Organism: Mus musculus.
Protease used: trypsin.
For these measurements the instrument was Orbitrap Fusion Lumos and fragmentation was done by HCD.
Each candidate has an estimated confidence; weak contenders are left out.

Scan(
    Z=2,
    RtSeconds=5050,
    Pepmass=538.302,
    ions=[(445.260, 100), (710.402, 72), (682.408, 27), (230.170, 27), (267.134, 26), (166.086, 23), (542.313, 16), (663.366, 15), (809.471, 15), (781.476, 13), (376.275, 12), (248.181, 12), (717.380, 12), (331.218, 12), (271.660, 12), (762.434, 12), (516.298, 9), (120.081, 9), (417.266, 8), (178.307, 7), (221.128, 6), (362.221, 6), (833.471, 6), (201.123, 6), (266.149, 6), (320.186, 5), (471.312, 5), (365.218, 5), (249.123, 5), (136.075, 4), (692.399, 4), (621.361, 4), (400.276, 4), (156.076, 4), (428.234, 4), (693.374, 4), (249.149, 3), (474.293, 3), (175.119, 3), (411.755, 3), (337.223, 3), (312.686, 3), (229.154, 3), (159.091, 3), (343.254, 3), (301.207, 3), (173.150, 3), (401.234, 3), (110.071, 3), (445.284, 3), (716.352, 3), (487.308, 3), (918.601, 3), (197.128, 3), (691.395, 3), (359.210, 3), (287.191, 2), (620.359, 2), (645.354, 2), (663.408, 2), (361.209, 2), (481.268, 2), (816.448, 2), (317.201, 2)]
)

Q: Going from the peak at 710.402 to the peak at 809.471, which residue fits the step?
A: Delta = 99.069; match: valine (V) (residue mass 99.068).

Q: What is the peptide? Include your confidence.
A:
- (+229.16)-TNPPAVTF (99%)

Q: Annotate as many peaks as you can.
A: 120.081 (immonium F) | 166.086 (y1) | 201.123 (int. VT) | 230.170 (whole tag) | 249.123 (y2-H2O) | 266.149 (int. PPA) | 267.134 (y2) | 331.218 (b1) | 365.218 (int. PPAV) | 417.266 (a2) | 428.234 (b2-NH3) | 445.260 (b2) | 542.313 (b3) | 621.361 (b4-H2O) | 682.408 (a5) | 692.399 (b5-H2O) | 693.374 (b5-NH3) | 710.402 (b5) | 781.476 (a6) | 809.471 (b6)